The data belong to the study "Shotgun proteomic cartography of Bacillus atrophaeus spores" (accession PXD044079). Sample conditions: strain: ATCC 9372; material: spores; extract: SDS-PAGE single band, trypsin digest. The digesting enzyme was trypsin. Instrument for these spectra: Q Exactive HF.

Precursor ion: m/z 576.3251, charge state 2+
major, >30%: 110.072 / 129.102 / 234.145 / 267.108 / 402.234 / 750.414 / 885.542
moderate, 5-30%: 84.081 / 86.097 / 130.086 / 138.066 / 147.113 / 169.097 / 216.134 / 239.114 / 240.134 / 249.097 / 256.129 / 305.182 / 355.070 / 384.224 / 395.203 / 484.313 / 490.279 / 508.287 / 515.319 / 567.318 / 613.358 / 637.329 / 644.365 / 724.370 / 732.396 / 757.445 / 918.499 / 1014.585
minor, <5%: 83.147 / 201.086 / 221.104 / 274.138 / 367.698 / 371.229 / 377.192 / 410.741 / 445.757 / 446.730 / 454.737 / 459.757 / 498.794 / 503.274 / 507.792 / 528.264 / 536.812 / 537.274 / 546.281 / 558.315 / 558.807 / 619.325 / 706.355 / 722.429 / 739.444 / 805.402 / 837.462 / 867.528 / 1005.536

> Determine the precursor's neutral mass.
It is 1150.636 Da, since (m/z − 1.00728) × 2 gives that value.

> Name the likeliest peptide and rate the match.
HEKLEIPASK
ID confidence: 0.99

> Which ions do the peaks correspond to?
mz,ion
84.081,imm K-NH3
86.097,imm L/I
110.072,imm H
129.102,y1-H2O
130.086,y1-NH3
147.113,y1
169.097,int PA
216.134,y2-H2O
234.145,y2
239.114,a2
249.097,b2-H2O
256.129,int PAS
267.108,b2
305.182,y3
371.229,int EKL
377.192,b3-H2O
384.224,y4-H2O
395.203,b3
402.234,y4
459.757,b8^2
484.313,int KLEI
490.279,b4-H2O
498.794,y9-H2O^2
503.274,b9^2
507.792,y9^2
508.287,b4
515.319,y5
567.318,p-H2O^2
619.325,b5-H2O
637.329,b5
644.365,y6
732.396,b6-H2O
739.444,y7-H2O
750.414,b6
757.445,y7
867.528,y8-H2O
885.542,y8
918.499,b8
1005.536,b9
1014.585,y9

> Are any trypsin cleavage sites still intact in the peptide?
1 missed: after K3.

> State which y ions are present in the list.
y1, y2, y3, y4, y5, y6, y7, y8 and y9.